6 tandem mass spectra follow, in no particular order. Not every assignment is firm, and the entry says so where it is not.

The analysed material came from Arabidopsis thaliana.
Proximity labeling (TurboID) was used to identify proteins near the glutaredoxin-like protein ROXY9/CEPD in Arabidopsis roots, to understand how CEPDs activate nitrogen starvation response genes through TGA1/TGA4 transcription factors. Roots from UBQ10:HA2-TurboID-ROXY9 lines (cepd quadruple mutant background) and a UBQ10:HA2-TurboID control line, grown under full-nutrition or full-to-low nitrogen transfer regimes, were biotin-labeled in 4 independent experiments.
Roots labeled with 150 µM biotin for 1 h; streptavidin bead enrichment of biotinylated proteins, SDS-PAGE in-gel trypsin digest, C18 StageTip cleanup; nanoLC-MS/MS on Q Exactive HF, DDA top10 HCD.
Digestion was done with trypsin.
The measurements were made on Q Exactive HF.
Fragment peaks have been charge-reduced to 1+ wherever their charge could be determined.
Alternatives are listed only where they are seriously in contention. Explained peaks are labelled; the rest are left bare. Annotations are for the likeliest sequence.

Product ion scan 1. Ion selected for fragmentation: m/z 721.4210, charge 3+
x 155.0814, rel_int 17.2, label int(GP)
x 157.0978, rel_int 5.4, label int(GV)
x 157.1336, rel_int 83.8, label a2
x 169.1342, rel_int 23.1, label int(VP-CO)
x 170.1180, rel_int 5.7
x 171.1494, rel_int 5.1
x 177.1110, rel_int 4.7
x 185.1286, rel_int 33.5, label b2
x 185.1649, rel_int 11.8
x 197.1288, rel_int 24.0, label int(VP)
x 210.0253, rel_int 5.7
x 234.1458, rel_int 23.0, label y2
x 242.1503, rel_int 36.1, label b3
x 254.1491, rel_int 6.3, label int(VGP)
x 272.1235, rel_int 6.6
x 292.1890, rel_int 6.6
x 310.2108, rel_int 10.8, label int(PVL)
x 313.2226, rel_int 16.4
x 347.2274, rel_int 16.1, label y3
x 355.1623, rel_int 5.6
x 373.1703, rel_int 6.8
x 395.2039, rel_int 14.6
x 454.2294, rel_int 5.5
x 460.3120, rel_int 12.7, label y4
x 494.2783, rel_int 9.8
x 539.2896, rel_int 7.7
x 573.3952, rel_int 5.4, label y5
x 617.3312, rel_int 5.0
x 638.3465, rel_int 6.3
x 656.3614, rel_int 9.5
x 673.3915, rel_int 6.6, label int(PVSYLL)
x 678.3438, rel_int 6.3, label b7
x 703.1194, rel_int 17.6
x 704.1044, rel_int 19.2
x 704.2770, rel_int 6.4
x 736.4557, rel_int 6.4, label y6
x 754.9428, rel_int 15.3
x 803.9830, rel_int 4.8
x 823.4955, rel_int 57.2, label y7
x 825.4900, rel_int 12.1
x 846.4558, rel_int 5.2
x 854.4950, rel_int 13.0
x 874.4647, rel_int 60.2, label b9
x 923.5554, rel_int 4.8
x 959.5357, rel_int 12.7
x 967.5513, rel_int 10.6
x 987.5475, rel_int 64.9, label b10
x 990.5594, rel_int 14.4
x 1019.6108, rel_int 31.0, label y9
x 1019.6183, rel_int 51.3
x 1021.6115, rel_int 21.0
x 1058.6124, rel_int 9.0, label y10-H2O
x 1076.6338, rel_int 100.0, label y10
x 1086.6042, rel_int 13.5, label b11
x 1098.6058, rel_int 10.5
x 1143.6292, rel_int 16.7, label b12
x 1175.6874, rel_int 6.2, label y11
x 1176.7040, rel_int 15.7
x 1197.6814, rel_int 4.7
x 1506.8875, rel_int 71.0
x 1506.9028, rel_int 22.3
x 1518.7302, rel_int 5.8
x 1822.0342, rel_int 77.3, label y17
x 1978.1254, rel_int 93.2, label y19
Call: ALGVDTVPVLVGPVSYLLLSK, carrying a sodium ion in place of a proton (+21.982 Da) at an undetermined site, probability 90%

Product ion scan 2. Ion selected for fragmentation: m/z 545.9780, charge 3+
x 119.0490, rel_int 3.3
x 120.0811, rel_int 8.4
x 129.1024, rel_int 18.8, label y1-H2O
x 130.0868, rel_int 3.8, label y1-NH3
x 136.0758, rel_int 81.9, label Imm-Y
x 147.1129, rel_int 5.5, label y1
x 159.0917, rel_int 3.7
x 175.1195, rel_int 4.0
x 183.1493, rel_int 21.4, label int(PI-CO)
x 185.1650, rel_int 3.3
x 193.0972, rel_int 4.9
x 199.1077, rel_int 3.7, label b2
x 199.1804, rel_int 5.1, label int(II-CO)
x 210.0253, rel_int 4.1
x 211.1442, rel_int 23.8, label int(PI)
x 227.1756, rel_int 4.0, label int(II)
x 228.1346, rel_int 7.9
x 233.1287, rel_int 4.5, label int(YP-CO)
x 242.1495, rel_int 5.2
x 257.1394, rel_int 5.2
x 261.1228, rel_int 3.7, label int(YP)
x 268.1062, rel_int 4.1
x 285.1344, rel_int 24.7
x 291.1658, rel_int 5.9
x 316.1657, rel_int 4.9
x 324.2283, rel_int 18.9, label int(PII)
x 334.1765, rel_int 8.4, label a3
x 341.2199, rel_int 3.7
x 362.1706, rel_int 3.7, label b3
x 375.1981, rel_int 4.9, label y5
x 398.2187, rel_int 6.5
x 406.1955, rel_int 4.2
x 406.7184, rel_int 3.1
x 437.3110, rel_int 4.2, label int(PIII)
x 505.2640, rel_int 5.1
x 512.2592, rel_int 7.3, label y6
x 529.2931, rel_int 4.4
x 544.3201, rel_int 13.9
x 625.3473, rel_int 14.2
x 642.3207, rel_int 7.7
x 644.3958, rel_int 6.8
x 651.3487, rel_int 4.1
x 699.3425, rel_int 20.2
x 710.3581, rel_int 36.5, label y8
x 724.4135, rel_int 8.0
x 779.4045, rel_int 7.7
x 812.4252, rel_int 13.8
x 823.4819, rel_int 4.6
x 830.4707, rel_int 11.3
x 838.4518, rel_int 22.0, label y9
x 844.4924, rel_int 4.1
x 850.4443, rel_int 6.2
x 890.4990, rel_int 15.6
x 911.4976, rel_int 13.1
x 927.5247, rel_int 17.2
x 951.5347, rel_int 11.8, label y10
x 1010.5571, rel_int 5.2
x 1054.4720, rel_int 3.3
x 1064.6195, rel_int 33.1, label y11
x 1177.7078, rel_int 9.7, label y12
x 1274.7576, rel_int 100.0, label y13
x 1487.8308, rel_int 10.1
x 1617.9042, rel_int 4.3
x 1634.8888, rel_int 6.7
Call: (fo)-IGYPIIIKPTHGGGGK, probability 85%
Error: -1.4 ppm; Share of listed intensity explained: 58%; Residues the ladder does not order: I1-G2, P9-T10

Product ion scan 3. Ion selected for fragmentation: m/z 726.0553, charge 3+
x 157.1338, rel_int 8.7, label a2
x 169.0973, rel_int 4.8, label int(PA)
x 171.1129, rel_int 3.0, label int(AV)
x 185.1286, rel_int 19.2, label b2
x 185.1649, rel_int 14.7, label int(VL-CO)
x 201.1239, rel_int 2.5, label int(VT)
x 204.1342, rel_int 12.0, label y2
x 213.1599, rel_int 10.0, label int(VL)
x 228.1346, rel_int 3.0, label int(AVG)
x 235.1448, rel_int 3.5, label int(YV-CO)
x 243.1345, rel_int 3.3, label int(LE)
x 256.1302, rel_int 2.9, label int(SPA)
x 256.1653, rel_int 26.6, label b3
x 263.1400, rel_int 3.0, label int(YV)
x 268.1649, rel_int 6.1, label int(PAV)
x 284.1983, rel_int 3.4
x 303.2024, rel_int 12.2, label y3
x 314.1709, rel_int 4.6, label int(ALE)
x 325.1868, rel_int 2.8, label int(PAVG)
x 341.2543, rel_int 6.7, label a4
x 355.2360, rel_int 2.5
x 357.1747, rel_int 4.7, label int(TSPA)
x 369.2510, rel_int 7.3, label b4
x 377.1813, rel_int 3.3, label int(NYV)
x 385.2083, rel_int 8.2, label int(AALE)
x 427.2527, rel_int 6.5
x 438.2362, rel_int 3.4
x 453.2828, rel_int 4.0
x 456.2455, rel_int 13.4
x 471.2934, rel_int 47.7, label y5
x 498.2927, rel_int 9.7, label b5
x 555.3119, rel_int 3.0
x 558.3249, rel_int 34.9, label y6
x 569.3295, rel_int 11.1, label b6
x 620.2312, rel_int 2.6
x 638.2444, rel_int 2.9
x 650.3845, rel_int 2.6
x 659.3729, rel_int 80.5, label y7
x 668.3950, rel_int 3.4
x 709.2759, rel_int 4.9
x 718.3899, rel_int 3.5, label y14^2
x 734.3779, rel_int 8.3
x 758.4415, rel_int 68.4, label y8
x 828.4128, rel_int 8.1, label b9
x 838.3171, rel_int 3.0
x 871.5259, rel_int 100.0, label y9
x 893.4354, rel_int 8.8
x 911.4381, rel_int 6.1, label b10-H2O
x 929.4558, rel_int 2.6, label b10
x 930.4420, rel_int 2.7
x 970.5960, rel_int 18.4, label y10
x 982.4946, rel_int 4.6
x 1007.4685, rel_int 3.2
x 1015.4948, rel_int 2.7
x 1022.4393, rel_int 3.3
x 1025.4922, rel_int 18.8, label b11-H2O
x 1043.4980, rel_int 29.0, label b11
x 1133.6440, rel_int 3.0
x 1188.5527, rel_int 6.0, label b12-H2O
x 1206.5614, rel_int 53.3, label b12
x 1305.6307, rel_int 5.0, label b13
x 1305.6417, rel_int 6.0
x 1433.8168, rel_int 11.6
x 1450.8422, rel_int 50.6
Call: LAALEAS(fo)GSTNYVLVTSPAVGK, probability 60%; or LAALEASGS(fo)TNYVLVTSPAVGK, probability 25%
Positional isomers that this scan does not fully resolve.

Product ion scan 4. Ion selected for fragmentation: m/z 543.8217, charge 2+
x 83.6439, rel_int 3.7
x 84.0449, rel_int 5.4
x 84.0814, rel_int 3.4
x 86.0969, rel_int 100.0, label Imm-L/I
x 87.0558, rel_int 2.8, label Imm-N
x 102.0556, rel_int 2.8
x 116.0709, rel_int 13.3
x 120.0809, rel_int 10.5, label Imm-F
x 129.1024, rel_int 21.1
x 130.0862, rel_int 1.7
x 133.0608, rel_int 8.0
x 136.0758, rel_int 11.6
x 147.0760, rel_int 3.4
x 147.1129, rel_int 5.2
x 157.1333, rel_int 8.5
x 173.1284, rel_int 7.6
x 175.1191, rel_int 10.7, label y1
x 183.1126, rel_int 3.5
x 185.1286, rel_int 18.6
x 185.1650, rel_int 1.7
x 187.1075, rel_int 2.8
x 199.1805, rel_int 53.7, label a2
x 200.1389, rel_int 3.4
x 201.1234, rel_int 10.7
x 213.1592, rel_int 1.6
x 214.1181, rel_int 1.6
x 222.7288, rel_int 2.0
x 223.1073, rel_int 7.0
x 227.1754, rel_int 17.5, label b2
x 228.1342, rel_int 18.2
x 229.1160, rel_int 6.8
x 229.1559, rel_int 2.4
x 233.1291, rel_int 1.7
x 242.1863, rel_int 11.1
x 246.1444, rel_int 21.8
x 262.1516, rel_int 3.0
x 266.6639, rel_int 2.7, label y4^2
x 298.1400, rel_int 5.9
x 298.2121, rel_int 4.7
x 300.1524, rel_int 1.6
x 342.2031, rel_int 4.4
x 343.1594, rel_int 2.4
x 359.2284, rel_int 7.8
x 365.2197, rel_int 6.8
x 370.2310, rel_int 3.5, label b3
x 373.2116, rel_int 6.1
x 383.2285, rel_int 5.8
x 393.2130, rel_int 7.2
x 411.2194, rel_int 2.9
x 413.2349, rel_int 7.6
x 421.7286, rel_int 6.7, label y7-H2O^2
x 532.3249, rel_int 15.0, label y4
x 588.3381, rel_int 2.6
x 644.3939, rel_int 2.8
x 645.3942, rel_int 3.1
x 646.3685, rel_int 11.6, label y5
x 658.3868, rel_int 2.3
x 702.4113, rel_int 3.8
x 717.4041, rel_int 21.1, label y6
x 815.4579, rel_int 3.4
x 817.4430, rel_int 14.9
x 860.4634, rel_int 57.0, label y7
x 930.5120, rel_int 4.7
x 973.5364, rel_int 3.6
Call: LIE(me)ANPLFR, probability 90%
Error: +5.1 ppm; Share of listed intensity explained: 50%; Residues the ladder does not order: P6-F8

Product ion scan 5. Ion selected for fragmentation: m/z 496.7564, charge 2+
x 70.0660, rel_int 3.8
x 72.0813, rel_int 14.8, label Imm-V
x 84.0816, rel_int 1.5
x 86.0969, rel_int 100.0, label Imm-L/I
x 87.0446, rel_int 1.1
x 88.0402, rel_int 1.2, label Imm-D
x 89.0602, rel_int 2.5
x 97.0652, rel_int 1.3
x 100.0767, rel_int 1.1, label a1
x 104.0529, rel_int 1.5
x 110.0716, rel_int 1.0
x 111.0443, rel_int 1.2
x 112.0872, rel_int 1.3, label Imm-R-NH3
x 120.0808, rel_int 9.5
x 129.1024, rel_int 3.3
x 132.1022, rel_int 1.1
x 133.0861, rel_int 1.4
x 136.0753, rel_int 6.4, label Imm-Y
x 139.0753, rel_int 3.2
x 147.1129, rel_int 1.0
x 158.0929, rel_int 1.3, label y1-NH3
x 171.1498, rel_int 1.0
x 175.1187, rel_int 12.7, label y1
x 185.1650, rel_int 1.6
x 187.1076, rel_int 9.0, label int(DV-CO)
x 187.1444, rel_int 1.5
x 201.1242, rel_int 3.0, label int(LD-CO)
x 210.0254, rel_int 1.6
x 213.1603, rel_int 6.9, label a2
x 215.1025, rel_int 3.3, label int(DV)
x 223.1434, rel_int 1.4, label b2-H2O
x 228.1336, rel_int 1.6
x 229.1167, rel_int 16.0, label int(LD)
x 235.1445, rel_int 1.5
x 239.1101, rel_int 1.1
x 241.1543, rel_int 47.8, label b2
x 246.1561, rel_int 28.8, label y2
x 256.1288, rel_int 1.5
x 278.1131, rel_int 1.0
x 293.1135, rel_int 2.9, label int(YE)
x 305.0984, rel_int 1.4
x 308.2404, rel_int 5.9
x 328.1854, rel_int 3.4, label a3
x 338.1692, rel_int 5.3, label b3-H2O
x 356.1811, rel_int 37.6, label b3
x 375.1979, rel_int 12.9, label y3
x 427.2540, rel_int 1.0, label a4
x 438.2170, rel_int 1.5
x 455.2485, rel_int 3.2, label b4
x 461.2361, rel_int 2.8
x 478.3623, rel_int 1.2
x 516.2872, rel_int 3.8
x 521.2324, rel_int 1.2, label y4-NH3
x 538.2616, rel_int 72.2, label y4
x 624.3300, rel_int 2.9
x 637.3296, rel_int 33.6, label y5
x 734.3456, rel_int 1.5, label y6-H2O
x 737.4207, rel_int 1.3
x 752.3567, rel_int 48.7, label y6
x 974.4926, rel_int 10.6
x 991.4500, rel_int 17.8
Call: (fo)-VLDVYEAR, probability 75%

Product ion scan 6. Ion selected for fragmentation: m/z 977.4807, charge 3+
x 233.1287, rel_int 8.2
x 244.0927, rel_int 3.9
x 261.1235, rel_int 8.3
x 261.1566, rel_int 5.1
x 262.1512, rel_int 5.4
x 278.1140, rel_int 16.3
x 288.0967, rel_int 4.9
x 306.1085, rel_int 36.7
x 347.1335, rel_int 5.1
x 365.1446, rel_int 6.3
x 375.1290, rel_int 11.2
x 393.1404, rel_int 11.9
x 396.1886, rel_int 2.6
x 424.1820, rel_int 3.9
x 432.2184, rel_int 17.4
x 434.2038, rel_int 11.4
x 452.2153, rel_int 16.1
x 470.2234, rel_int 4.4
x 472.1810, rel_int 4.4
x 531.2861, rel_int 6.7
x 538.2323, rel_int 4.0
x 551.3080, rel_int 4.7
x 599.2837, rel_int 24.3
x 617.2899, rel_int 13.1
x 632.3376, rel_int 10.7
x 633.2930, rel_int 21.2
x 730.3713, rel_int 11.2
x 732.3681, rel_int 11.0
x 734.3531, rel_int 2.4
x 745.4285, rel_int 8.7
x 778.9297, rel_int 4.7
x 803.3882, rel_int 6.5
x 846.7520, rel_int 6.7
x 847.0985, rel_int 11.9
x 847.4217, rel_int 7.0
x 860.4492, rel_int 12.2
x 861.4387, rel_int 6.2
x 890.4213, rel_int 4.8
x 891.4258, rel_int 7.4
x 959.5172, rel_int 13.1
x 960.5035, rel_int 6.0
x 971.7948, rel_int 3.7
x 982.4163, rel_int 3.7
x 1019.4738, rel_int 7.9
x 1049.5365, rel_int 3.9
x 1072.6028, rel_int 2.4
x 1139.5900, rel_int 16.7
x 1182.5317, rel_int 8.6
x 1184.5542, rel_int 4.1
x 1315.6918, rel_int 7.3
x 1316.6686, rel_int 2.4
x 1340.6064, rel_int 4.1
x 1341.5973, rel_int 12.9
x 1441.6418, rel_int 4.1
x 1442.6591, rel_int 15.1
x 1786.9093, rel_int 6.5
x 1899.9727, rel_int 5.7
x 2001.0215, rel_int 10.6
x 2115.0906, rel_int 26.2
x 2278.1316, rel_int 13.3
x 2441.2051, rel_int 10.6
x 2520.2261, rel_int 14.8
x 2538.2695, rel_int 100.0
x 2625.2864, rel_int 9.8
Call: unidentified